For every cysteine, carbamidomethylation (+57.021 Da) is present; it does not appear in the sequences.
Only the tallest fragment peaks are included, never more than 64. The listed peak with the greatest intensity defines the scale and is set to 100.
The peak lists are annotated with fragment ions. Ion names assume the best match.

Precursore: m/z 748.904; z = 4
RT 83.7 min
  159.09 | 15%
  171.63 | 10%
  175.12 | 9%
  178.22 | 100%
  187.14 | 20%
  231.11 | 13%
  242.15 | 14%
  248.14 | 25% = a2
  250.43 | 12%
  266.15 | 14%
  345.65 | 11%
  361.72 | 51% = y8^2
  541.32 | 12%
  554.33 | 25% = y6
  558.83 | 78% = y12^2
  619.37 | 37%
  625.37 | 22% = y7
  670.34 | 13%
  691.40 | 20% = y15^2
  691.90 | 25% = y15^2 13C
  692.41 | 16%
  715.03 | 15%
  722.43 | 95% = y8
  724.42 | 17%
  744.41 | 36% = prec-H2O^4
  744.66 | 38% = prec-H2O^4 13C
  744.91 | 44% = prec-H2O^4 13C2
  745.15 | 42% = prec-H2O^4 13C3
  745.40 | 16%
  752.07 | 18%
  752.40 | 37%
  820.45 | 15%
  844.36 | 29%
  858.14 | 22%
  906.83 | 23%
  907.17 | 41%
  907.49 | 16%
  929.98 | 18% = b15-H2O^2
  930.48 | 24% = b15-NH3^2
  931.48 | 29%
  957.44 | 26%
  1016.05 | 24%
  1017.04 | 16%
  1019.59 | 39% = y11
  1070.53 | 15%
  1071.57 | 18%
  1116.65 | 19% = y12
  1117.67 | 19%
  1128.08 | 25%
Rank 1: QFFLQFHFKMEKPPAPPSLPAGPPGVK [uncertain]
Precursor neutral mass: 2991.587 Da

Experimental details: Organism: Homo sapiens. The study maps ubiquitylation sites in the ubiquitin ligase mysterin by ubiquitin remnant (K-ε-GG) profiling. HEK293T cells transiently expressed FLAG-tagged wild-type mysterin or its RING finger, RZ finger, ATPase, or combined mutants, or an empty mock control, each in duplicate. Sample conditions: strain: HEK293T; material: cells; genotype: mysterin RING finger and RZ finger mutant (H4014N/H4509A) overexpression; extract: K-ε-GG ubiquitin remnant peptide enrichment. Digest: trypsin. Note that the data were acquired on Orbitrap Fusion Lumos with HCD fragmentation.